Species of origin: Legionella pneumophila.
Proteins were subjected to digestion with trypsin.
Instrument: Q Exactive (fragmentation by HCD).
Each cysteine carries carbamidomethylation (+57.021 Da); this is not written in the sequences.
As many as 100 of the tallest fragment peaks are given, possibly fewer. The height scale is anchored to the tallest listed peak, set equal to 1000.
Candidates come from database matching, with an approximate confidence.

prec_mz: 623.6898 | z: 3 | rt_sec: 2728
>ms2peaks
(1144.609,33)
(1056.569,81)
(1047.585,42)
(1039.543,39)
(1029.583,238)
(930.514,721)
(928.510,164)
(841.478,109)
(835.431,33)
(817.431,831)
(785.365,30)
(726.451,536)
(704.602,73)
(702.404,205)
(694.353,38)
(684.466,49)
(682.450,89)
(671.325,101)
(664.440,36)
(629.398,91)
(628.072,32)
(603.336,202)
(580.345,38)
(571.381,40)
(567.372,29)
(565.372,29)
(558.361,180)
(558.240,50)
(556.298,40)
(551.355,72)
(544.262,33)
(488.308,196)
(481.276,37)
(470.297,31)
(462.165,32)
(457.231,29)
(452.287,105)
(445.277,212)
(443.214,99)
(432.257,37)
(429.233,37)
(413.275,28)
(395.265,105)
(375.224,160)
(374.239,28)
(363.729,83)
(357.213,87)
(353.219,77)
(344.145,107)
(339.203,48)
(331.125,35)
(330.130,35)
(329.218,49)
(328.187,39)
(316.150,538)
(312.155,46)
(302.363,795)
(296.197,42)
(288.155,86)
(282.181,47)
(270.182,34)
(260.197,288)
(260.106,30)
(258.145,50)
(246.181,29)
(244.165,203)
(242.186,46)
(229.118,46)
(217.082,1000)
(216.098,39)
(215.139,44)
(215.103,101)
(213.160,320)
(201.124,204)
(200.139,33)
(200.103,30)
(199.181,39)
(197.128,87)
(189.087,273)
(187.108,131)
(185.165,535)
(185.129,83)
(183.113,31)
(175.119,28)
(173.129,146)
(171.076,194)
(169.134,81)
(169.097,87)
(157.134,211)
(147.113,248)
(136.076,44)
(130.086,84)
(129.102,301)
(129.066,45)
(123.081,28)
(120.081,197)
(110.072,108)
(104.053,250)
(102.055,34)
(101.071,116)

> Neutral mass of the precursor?
Taking the proton mass 1.00728 off the m/z and then multiplying by 3 gives 1868.048 Da.

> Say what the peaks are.
147.113 (y1); 246.181 (y2); 374.239 (y3); 445.277 (y4); 558.361 (y5); 629.398 (y6); 726.451 (y7); 363.729 (y7²⁺); 841.478 (y8); 928.510 (y9); 1056.569 (y10); 213.160 (b2); 413.275 (b4); 682.450 (b7); 129.102 (y1-H2O); 130.086 (y1-NH3); 357.213 (y3-NH3); 1039.543 (y10-NH3); 395.265 (b4-H2O); 565.372 (b6-H2O); 664.440 (b7-H2O); 185.165 (a2); 258.145 (int(SLG)); 270.182 (int(LGV)); 282.181 (int(PAL)); 331.125 (int(QSD)); 353.219 (int(PALA)); 462.165 (int(MQSD)); 481.276 (int(PALAQ)); 580.345 (int(PALAQV)); 101.071 (immonium Q); 104.053 (immonium M)

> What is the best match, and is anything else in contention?
LVISLGVMQSDPALAQVK (prob. 98%)